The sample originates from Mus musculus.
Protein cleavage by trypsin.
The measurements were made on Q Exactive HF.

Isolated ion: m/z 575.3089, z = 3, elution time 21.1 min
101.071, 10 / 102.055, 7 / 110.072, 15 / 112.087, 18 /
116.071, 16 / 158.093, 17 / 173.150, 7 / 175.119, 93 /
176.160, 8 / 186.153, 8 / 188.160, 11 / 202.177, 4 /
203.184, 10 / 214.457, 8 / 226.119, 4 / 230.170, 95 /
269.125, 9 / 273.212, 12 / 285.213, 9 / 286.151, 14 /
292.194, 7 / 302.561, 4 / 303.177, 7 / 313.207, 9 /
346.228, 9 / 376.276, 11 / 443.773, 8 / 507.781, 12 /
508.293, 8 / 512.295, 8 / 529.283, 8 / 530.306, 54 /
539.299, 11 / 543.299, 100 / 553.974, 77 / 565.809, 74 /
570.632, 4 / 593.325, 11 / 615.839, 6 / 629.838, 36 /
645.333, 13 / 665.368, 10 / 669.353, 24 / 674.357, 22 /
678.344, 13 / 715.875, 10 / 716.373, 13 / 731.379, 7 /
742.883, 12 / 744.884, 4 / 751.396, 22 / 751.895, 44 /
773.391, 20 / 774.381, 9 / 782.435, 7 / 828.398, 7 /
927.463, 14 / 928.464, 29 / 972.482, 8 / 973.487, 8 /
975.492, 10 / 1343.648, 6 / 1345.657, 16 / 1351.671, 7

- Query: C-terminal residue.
  R (arginine).

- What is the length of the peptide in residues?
  10 residues.

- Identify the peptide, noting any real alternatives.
    [TMT6plex]-M[Oxidation]SEK[TMT6plex]EDQVQR: 0.99

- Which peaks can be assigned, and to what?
  - 101.071: Imm-Q
- 102.055: Imm-E
- 112.087: Imm-R-NH3
- 158.093: y1-NH3
- 175.119: y1
- 230.170: cleaved tag
- 286.151: y2-NH3
- 303.177: y2
- 512.295: y4-H2O
- 529.283: b3-CH4SO
- 530.306: y4
- 553.974: p-CH4SO+++
- 645.333: y5
- 674.357: y9++
- 774.381: y6

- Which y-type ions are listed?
  y1, y2, y4, y5, y6 and y9.